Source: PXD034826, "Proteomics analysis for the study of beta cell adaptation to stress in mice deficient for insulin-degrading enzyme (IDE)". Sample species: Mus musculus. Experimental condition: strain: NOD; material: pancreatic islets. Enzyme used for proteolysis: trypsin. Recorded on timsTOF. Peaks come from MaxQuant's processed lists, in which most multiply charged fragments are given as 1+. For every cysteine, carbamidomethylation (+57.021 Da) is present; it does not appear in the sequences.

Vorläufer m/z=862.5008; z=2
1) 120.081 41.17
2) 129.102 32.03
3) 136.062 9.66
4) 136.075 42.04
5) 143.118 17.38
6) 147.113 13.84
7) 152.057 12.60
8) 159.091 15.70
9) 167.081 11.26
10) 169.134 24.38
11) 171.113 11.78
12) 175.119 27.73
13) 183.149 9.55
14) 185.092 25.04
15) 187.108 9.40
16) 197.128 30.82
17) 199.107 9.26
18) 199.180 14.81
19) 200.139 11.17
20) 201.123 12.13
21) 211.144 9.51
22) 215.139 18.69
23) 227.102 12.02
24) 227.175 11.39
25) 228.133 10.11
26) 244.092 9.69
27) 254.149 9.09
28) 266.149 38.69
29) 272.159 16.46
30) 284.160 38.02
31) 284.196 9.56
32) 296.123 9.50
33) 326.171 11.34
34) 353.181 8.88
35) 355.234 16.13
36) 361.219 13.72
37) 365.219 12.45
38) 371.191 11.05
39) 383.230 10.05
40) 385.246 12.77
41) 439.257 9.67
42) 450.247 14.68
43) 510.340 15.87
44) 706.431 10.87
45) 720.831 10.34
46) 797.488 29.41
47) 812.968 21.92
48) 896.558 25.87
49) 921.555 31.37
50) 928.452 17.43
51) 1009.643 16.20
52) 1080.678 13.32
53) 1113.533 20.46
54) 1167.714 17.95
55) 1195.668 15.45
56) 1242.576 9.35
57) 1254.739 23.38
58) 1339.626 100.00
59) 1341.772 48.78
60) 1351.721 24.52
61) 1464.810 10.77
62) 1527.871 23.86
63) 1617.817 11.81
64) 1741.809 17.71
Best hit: VPSVSSSALVSSLHLLK
Confidence: 99%
Also possible: none in contention
PTMs: none; Monoisotopic mass: 1722.9880 Da; Error: -0.5 ppm; Source protein: Coatomer subunit gamma-1 (Copg1, Q9QZE5); Position in protein: 152-168; Organism: Mus musculus; Neutral mass: 1722.987 Da; Residues the ladder does not order: S11-L13
Fragment matches: y1-H2O 129.102, y1 147.113, a2 169.134, b2 197.128, int(SAL-H2O) 254.149, b3-H2O 266.149, int(SAL) 272.159, b3 284.160, int(ALV) 284.196, a4 355.234, b4-H2O 365.219, int(PSVS) 371.191, b4 383.230, y4 510.340, y7 797.488, y16^2 812.968, y8 896.558, y9 1009.643, y10 1080.678, y11 1167.714, y12 1254.739, y13 1341.772, b14 1351.721, b15 1464.810, y15 1527.871